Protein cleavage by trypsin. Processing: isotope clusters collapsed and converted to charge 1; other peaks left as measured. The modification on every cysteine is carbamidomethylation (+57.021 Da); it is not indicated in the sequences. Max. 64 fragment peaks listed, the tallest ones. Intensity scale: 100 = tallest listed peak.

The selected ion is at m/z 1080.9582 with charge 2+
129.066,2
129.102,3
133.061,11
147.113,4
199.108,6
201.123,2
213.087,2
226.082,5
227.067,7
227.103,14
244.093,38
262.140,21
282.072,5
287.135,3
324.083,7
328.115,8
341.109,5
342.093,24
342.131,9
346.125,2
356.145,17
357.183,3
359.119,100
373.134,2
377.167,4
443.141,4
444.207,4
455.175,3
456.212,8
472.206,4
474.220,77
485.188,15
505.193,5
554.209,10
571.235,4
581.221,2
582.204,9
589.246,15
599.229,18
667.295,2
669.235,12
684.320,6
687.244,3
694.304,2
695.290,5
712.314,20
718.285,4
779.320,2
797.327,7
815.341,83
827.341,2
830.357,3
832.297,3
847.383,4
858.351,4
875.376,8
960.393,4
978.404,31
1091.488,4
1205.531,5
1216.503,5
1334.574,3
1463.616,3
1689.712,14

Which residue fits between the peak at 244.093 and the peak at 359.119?
Here the gap is 115.026, a match for aspartate (D) with its residue mass of 115.027.

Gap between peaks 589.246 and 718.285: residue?
Measured gap 129.039 versus residue mass 129.043: a match to glutamate (E).

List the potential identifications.
1. DQDLPEEENIYPEDPDDK	0.99

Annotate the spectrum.
129.102 y1-H2O | 147.113 y1 | 199.108 internal PE-CO | 213.087 internal DP | 226.082 b2-H2O | 227.067 b2-NH3 | 227.103 internal PE | 244.093 b2 | 262.140 y2 | 328.115 internal DPD | 341.109 b3-H2O | 342.093 b3-NH3 | 342.131 internal PED | 356.145 internal PEE | 359.119 b3 | 373.134 internal EEN | 377.167 y3 | 443.141 internal DPDD | 444.207 a4 | 455.175 b4-NH3 | 456.212 y4-H2O | 472.206 b4 | 474.220 y4 | 485.188 internal PEEE | 505.193 internal YPED | 554.209 internal PEDPD | 571.235 y5-H2O | 589.246 y5 | 599.229 internal PEEEN | 669.235 internal PEDPDD | 712.314 internal PEEENI | 718.285 y6 | 797.327 y7-H2O | 815.341 y7 | 827.341 b7 | 960.393 y8-H2O | 978.404 y8 | 1091.488 y9 | 1205.531 y10 | 1334.574 y11 | 1463.616 y12 | 1689.712 y14